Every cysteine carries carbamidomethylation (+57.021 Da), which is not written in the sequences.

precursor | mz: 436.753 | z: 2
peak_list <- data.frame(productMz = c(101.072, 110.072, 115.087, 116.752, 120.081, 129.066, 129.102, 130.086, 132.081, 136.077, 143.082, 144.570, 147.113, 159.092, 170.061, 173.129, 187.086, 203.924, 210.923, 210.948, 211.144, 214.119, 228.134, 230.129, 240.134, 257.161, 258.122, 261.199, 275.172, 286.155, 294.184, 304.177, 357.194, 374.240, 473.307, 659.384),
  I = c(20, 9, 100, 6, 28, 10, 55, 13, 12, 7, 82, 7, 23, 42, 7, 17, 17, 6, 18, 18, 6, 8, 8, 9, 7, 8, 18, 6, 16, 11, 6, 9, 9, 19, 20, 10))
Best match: AAAWVVQK (99%)
Modifications: none | Theoretical neutral mass: 871.4916 Da | Explained intensity: 70% | Bonds covered: 6 of 7 | Species: Cupriavidus necator | Measured neutral mass: 871.491 Da | Residues whose order the peaks leave open: none
Peak assignments: y1 at 147.113, y2 at 275.172, y3 at 374.240, y4 at 473.307, y5 at 659.384, b2 at 143.082, b3 at 214.119, y1-H2O at 129.102, y1-NH3 at 130.086, y2-H2O at 257.161, a2 at 115.087, int VQ at 228.134, int AW-CO at 230.129, int AW at 258.122, int WV at 286.155, int AWV at 357.194, immonium Q at 101.072, immonium W at 159.092

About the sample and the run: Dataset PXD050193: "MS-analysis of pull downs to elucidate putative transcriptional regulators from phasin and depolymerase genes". Source organism: Cupriavidus necator H16. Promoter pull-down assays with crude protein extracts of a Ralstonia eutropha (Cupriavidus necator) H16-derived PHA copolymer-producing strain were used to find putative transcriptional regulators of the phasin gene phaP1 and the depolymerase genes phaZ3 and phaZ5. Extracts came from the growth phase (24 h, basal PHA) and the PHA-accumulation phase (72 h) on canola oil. Experimental condition: strain: Re2058/pCB113 (derived from H16); material: promoter pull-down eluate from crude protein extract; medium: mineral salts medium with canola oil and urea; treatment: promoter DNA pull-down. Cleaved with trypsin. Which instrument? Q Exactive HF. Processing: isotope clusters collapsed and converted to charge 1; other peaks left as measured.